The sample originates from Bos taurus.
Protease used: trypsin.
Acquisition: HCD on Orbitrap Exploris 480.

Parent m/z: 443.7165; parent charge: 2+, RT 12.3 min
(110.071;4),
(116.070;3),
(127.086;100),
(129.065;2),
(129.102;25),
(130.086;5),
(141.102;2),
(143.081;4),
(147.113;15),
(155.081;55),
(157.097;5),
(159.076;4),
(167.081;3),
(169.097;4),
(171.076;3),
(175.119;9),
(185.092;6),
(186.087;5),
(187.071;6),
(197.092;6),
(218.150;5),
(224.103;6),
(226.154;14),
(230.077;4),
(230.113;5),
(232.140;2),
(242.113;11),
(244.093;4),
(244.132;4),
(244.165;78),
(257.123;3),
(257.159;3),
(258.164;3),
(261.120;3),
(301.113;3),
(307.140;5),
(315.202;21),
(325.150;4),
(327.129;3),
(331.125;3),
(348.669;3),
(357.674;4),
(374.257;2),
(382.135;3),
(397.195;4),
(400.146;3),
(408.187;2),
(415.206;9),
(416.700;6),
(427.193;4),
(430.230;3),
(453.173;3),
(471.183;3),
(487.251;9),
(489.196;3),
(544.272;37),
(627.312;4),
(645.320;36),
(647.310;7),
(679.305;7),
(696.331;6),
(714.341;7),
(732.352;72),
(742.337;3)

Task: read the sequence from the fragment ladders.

With m/z 443.7165 and charge 2+, the precursor has a neutral mass of 885.418 Da.

y series from the C-terminal end, starting value H2O + H+ (19.018):
y1 147.113: +128.095 = K
y2 244.165: +97.052 = P
y3 315.202: +71.037 = A
y4 430.230: +115.028 = D
y5 487.251: +57.021 = G
y6 544.272: +57.021 = G
y7 645.320: +101.048 = T
y8 732.352: +87.032 = S
From the last y ion to the intact peptide (MH+): 154.07 = a gap consistent with G + P

The b ions, taken from the N-terminus, build up from a proton (1.007):
b2 155.081: +154.074 = a gap consistent with G + P
b3 242.113: +87.032 = S

Putting the steps together: [154.074 Da]STGGDAPK. This is not a full sequence.

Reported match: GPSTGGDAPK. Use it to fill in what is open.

GP accounts for the 154.074 gap (calc. 154.074).
The peptide's calculated mass is 885.419 Da.

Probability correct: 99%
Peaks accounted for: 127.086 a2; 129.102 y1-H2O; 130.086 y1-NH3; 141.102 int(AP-CO); 147.113 y1; 155.081 b2; 157.097 int(PS-CO); 159.076 int(TG); 167.081 int(PS-H2O); 169.097 int(AP); 185.092 int(PS); 187.071 int(DA); 224.103 b3-H2O; 226.154 y2-H2O; 230.077 int(GGD); 242.113 b3; 244.093 int(GDA); 244.132 y5 2+; 244.165 y2; 301.113 int(GGDA); 315.202 y3; 325.150 b4-H2O; 331.125 int(TGGD); 357.674 y8-H2O 2+; 415.206 y9 2+; 430.230 y4; 487.251 y5; 544.272 y6; 627.312 y7-H2O; 645.320 y7; 714.341 y8-H2O; 732.352 y8